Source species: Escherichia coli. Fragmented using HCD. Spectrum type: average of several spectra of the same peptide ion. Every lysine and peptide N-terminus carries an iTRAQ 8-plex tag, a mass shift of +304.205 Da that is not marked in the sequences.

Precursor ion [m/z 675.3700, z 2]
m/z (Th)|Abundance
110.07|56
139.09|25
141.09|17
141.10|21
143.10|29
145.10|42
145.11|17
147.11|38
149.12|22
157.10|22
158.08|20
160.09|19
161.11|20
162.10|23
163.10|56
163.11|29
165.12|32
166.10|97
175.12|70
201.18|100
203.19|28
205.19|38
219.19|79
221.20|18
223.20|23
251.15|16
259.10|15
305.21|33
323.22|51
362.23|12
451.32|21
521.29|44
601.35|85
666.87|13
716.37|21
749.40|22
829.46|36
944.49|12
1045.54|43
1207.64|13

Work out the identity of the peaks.
* 175.12 = y1
* 601.35 = y5
* 716.37 = y6
* 829.46 = y7
* 944.49 = y8
* 521.29 = b2
* 749.40 = b4
* 666.87 = p-NH3²⁺
* 305.21 = cleaved tag

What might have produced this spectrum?
TDIN[Deamidated]QALNR - near certain

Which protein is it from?
Chaperone protein ClpB (clpB, P63284), residues 62 to 70.

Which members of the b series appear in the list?
b2 and b4.

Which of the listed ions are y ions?
y1, y5, y6, y7 and y8.

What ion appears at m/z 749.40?
The peak at m/z 749.40 belongs to b4, i.e. the first 4 residues (TDIN), charge 1+.